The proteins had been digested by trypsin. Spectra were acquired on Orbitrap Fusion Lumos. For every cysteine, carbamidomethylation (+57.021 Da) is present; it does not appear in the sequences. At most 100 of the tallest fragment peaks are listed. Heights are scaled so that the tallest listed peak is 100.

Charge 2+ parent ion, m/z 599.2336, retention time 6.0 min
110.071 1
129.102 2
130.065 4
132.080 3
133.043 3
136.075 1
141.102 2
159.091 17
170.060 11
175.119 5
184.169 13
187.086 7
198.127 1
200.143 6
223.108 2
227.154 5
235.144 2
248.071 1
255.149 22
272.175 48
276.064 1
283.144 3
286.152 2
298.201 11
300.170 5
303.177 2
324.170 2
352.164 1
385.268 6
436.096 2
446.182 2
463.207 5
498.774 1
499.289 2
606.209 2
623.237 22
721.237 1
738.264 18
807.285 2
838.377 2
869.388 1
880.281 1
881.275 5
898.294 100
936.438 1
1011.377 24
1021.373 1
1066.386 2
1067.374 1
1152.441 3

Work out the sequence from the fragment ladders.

The precursor sits at m/z 599.2336 with charge 2+, so the neutral mass is 1196.453 Da.

y ions: C-terminus first, starting mass water plus a proton (19.018):
y1 175.119: +156.101 = R
y2 303.177: +128.058 = Q
y3 463.207: +160.030 = C(+57.02)
y4 623.237: +160.030 = C(+57.02)
y5 738.264: +115.027 = D
y6 898.294: +160.030 = C(+57.02)
y7 1011.377: +113.083 = L/I
From the last y ion to the whole peptide (MH+): 186.08 = W

With a calculated mass of 1196.453 Da, WICDCCQR is the matched peptide. The steps do not tell L from I, so the letters chosen there are not shown by the ladders.

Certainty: very high, 99%
Explained peaks: Imm-C(cam) 133.043; Imm-W 159.091; y1 175.119; CD-CO internal 248.071; a2 272.175; CD internal 276.064; y2-NH3 286.152; b2 300.170; y2 303.177; CDC internal 436.096; y3-NH3 446.182; y3 463.207; y4-NH3 606.209; y4 623.237; y5-NH3 721.237; y5 738.264; y6-H2O 880.281; y6-NH3 881.275; y6 898.294; y7 1011.377